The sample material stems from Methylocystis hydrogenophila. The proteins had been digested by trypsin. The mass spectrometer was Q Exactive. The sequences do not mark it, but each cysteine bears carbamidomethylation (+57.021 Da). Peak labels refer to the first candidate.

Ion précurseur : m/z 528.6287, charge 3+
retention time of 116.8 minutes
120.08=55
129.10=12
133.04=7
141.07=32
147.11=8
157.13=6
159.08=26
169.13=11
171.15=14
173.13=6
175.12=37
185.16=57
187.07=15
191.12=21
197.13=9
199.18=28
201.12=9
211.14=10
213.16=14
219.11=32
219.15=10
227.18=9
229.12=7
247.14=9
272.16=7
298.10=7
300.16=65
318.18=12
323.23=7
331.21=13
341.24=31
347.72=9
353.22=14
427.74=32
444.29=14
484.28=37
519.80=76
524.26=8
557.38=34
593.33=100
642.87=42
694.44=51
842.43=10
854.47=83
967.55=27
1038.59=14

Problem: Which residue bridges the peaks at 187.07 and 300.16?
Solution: The spacing of 113.09 matches leucine or isoleucine (L/I), whose residue mass is 113.08.

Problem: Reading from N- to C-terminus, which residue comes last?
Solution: Arginine, written R.

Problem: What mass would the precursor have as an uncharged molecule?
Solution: (m/z − 1.00728) × 3 = 1582.864 Da.

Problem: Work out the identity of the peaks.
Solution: Imm-F at 120.08, Imm-C(cam) at 133.04, a2 at 159.08, y1 at 175.12, int LV-CO at 185.16, b2 at 187.07, int FA-CO at 191.12, int LL-CO at 199.18, int DL-CO at 201.12, int LV at 213.16, int FA at 219.11, int VF-CO at 219.15, int LL at 227.18, int DL at 229.12, int VF at 247.14, a3 at 272.16, int CH at 298.10, b3 at 300.16, int VFA at 318.18, y3 at 331.21, y6²⁺ at 347.72, y7²⁺ at 427.74, y4 at 444.29, y8²⁺ at 484.28, y9²⁺ at 519.80, int ICHL at 524.26, y5 at 557.38, y10²⁺ at 593.33, y11²⁺ at 642.87, y6 at 694.44, y7 at 854.47, y8 at 967.55, y9 at 1038.59

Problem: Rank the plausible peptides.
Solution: ADLVFAICHLLGVR - very strong, 99%

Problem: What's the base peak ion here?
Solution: Assignment for m/z 593.33: y10²⁺, i.e. the last 10 residues (FAICHLLGVR), charge 2+.